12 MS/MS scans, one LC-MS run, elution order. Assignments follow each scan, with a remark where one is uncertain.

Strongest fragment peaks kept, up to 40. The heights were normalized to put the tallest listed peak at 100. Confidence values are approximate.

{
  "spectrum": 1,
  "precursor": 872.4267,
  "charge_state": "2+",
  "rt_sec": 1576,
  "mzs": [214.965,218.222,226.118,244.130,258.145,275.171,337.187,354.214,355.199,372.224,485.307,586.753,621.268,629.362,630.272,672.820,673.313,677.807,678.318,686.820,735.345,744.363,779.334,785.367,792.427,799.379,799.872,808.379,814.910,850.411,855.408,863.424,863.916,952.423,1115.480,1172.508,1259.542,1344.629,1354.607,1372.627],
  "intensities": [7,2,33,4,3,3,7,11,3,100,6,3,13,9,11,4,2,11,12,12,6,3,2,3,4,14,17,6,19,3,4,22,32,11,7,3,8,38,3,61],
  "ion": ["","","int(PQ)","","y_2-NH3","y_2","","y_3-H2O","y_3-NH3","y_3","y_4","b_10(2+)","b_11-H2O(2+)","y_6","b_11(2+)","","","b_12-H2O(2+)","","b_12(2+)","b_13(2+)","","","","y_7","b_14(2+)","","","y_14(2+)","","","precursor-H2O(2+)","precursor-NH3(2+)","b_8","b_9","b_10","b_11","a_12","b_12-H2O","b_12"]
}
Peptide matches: {"DSH[+15.9949]TRTTHYGSLPQK": "50%", "DSHTRTTH[+15.9949]YGSLPQK": "20%", "something else": "30%"}
Localization is not certain.

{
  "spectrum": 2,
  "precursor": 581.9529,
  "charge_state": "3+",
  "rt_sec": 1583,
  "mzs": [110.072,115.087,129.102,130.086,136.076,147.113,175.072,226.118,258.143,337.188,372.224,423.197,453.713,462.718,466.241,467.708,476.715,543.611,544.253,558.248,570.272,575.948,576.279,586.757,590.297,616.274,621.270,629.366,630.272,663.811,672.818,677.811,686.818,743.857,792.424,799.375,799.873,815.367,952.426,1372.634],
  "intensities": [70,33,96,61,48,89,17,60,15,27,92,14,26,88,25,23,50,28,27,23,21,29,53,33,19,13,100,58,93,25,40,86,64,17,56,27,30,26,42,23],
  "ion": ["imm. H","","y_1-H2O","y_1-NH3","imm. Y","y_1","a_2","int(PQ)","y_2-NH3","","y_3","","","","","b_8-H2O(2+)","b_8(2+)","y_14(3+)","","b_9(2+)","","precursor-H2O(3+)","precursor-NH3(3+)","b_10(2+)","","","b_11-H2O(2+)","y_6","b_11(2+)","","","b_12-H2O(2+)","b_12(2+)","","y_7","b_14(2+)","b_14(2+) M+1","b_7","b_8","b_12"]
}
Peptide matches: {"DSH[+15.9949]TRTTHYGSLPQK": "60%", "DSHTRTTH[+15.9949]YGSLPQK": "5%", "something else": "35%"}
Localization is not certain.

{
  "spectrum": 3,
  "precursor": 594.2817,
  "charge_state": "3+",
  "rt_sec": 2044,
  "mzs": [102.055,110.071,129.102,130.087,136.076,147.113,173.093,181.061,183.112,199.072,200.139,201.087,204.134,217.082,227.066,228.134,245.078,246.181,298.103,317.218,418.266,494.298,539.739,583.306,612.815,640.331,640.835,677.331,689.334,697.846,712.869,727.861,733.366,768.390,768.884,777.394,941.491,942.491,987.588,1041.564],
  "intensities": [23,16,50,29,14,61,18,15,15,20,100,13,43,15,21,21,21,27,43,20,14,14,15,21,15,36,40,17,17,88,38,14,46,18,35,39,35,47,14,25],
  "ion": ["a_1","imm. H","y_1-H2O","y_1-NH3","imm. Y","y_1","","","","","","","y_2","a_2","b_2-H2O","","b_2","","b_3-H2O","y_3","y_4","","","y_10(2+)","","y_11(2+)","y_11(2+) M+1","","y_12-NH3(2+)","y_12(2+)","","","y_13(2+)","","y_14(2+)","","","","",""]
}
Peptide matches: {"EDAAN[+0.9840]NYARGHYTIGK": "90%", "EDAANN[+0.9840]YARGHYTIGK": "10%"}
Localization is not certain.
Share of listed intensity explained: 56% | Backbone bonds with an ion: 9 of 15

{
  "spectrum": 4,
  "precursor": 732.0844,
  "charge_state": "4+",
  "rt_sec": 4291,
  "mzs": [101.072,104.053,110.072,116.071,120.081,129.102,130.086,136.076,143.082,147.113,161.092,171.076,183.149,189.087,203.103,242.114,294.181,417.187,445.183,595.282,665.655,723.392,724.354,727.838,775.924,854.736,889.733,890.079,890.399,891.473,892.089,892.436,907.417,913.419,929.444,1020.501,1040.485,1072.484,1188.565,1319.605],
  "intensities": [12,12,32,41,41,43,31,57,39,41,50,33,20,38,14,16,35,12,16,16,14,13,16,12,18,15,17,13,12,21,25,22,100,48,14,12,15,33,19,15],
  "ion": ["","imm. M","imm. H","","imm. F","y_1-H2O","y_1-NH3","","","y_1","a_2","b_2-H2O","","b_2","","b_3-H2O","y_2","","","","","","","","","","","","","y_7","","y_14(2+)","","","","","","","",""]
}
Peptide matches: {"STAGDTHLGGEDFDNRM[+15.9949]VNHFIAEFK isolated at M+1": "10%", "STAGDTHLGGEDFDNRM[+15.9949]VN[+0.9840]HFIAEFK": "10%", "STAGDTHLGGEDFDN[+0.9840]RM[+15.9949]VNHFIAEFK": "10%", "something else": "70%"}

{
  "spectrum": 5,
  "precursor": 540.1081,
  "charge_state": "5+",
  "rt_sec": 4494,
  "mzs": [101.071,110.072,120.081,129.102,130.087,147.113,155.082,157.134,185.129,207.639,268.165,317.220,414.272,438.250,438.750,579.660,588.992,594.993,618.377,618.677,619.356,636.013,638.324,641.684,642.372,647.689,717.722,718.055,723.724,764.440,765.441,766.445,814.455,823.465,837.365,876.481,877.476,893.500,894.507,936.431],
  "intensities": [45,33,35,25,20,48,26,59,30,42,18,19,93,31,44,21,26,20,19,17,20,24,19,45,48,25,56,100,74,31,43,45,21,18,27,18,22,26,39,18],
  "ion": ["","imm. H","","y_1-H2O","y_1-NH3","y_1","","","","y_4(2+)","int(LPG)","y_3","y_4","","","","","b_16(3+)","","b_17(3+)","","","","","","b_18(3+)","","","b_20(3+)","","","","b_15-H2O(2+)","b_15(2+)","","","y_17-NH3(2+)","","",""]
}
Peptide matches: {"EGSLRIIRNGIGIHEHASIDLPGIK isolated at M+1": "90%"}
Share of listed intensity explained: 36% | Backbone bonds with an ion: 8 of 24 | Protein match: DNA damage-binding protein 1 (Ddb1, Q3U1J4)

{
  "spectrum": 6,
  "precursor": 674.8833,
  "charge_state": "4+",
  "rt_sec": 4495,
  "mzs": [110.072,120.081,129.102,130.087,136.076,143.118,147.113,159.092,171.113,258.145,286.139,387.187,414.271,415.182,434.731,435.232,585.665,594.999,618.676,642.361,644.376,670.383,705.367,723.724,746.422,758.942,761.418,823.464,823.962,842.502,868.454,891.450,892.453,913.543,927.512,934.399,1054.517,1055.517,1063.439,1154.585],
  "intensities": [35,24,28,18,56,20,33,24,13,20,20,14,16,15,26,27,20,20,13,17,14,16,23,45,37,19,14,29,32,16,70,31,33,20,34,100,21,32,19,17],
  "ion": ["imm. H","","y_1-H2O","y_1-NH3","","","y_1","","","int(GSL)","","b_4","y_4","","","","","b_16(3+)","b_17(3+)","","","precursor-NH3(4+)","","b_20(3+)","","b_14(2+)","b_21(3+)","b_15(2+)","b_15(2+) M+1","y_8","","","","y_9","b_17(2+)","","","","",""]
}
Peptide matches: {"EGSLRIIRNGIGIHEHASIDLPGIK isolated at M+1": "90%"}
Share of listed intensity explained: 39% | Backbone bonds with an ion: 8 of 24 | Protein match: DNA damage-binding protein 1 (Ddb1, Q3U1J4)

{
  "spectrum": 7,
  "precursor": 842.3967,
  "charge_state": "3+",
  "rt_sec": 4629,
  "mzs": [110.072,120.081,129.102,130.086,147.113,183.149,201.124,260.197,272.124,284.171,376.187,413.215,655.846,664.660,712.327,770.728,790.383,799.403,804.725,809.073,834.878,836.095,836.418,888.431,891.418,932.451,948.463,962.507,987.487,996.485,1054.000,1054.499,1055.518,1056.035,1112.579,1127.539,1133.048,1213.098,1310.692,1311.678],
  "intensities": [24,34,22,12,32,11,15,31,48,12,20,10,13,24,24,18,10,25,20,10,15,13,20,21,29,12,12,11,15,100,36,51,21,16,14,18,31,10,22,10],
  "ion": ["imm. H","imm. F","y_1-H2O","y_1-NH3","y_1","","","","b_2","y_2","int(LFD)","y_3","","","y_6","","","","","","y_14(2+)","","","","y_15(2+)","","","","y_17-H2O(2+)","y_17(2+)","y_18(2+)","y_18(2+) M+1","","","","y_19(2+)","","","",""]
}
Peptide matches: {"[+43.0058]-DLFDPIIEERHGGYQPSDEHK": "30%", "something else": "70%"}

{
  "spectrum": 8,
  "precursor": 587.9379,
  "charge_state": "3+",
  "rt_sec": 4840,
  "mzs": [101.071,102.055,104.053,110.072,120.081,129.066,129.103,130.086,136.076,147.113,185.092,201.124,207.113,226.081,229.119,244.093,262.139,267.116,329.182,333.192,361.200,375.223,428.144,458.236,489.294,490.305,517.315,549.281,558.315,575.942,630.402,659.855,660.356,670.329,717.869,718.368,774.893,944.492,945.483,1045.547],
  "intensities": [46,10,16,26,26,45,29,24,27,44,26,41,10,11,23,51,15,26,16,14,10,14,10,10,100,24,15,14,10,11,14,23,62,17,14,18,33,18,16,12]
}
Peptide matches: no reliable match

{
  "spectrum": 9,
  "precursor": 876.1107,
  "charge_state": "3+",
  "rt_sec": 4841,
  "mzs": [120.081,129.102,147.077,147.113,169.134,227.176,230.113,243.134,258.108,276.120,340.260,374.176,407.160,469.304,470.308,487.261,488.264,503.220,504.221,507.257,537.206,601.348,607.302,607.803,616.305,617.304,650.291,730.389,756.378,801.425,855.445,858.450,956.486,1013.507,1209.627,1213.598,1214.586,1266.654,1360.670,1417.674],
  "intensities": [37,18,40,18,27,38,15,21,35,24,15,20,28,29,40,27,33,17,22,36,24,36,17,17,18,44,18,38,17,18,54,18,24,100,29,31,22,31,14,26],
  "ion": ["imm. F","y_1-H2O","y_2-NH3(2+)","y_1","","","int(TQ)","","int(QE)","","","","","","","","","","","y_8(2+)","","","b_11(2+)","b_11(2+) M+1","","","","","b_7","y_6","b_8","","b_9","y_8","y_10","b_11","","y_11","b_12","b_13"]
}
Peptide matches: {"[+43.0058]-ANSVRNAVTQEFGPVPDTARYYK": "25%", "something else": "75%"}

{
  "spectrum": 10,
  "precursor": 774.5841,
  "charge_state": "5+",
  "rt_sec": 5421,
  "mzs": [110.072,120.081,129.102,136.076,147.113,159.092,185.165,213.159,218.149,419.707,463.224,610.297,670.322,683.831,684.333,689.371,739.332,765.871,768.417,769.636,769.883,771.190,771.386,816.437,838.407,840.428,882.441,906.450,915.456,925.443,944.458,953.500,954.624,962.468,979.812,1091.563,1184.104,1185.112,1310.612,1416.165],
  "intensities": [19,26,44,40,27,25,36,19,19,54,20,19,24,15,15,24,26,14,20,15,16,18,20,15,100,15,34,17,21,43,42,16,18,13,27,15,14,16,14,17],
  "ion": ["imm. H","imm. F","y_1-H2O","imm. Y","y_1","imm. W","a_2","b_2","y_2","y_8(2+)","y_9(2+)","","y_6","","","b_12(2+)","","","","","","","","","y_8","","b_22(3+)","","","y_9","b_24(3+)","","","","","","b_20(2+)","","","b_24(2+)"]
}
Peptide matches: {"LVLIRHGESAWN[+0.9840]LENRFSGWYDADLSPAGHEEAK": "65%", "LVLIRHGESAWNLENRFSGWYDADLSPAGHEEAK isolated at M+1": "5%", "LVLIRHGESAWNLEN[+0.9840]RFSGWYDADLSPAGHEEAK": "5%", "something else": "25%"}

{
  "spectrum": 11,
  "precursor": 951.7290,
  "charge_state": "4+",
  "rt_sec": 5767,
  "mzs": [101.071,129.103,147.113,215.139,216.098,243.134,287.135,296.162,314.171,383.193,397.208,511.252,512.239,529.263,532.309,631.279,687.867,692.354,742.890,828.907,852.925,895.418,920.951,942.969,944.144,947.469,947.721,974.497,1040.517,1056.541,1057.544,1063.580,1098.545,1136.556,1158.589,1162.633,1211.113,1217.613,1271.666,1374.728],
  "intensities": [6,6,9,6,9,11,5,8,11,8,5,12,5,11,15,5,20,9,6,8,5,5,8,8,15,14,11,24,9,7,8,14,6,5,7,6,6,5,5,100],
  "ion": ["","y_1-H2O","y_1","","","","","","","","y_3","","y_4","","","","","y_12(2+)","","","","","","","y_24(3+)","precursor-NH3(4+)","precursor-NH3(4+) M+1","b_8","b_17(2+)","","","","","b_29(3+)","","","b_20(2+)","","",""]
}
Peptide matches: {"LRELFEADPERFNN[+0.9840]FSLNLNTNHGHILVDYSK": "20%", "LRELFEADPERFN[+0.9840]NFSLNLNTNHGHILVDYSK": "20%", "LRELFEADPERFNNFSLNLN[+0.9840]TNHGHILVDYSK": "10%", "something else": "50%"}
Localization is not certain.

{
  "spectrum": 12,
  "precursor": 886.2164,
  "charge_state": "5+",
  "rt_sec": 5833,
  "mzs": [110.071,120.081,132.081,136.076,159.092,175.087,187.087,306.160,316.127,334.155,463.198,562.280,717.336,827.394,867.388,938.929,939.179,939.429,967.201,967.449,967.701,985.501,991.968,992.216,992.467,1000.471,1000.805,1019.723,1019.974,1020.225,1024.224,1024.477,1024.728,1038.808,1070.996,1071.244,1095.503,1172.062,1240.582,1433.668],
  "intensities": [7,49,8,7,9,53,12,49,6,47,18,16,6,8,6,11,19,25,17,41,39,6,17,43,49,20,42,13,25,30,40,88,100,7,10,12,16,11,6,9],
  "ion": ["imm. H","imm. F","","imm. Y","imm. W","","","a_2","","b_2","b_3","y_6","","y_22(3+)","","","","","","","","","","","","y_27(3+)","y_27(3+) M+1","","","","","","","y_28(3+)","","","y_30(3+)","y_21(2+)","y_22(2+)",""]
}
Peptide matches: {"FWEVISDEHGIDPTGTYHGDSDLQLERINVYYN[+0.9840]EATGGK": "25%", "FWEVISDEHGIDPTGTYHGDSDLQLERIN[+0.9840]VYYNEATGGK": "25%", "something else": "50%"}
Localization is not certain.

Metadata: This sample is of Mus musculus origin. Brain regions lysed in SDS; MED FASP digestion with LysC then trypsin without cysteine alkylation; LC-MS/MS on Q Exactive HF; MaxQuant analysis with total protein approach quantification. Conditions of this sample: strain: C57BL/10J; extract: SDS lysate, MED FASP LysC and trypsin digest. The protease here was trypsin. Spectra from Q Exactive HF, fragmentation method HCD.